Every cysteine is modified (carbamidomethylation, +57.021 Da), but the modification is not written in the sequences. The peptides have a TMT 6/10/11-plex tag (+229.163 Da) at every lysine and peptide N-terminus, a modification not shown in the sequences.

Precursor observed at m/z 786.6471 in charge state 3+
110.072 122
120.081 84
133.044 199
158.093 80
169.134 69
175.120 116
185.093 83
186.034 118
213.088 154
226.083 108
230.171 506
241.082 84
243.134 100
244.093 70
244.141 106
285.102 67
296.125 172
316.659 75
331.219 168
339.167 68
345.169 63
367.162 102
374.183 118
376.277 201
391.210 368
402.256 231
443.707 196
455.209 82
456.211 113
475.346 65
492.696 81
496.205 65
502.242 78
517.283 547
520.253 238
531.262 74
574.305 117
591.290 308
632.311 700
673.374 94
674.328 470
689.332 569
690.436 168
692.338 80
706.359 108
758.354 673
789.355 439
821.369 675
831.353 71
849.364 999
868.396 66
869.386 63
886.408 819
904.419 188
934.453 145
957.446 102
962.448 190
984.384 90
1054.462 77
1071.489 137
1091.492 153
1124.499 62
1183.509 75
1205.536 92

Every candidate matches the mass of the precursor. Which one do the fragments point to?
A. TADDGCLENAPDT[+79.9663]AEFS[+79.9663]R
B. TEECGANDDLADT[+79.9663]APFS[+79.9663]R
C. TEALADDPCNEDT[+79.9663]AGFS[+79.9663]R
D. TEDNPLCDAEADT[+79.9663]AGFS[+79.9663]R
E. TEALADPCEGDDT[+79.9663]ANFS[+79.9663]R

Select A (TADDGCLENAPDT[+79.9663]AEFS[+79.9663]R).

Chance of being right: 99%
Marked peaks: 175.120 y1 +R, 331.219 b1 +T, 402.256 b2 +A, 517.283 b3 +D, 632.311 b4 +D, 689.332 b5 +G, 849.364 b6 +C, 962.448 b7 +L, 1091.492 b8 +E, 1205.536 b9 +N, 158.093 y1-NH3, 244.141 y2-H3PO4, 391.210 y3-H3PO4, 520.253 y4-H3PO4, 591.290 y5-H3PO4, 984.384 y8-H3PO4, 492.696 y8-H3PO4^2, 831.353 b6-H2O, 821.369 a6, 934.453 a7, 185.093 int(PD-CO), 213.088 int(PD), 226.083 int(EN-H2O), 243.134 int(LE), 244.093 int(EN), 120.081 imm F, 133.044 imm C(cam), 230.171 tag ion